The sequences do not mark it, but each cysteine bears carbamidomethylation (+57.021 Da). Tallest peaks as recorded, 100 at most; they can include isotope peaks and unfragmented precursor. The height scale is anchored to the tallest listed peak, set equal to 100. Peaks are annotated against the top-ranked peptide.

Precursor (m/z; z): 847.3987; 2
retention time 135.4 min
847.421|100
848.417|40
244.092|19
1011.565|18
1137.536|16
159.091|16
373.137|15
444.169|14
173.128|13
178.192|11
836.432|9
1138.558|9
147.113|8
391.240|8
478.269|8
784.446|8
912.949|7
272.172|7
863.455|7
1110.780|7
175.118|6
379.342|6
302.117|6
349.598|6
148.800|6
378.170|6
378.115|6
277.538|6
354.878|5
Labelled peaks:
147.11 y1 +K
391.24 y3 +ML
478.27 y4 +S
836.43 y8
1137.54 y10 +WD
244.09 b2 +DQ
373.14 b3 +E
444.17 b4 +A
159.09 imm(W)
Proposed sequence: DQEALWDMGAVSMLK
Posterior probability: 99%
Calculated mass: 1692.7851 Da
Mass error: -1.3 ppm
Share of listed intensity explained: 29%
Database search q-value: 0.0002
Measured neutral mass: 1692.783 Da
Order not fixed by the main ion series: D1-Q2, W6-D7, M8-V11, M13-L14

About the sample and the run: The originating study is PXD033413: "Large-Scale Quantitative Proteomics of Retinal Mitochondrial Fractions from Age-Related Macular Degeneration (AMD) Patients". Source organism: Homo sapiens. The sample: material: retinal pigment epithelium, organelle-enriched fraction; clinical group: no AMD (Minnesota Grading System stage 1). Digested with trypsin. Source instrument: Orbitrap Fusion Lumos.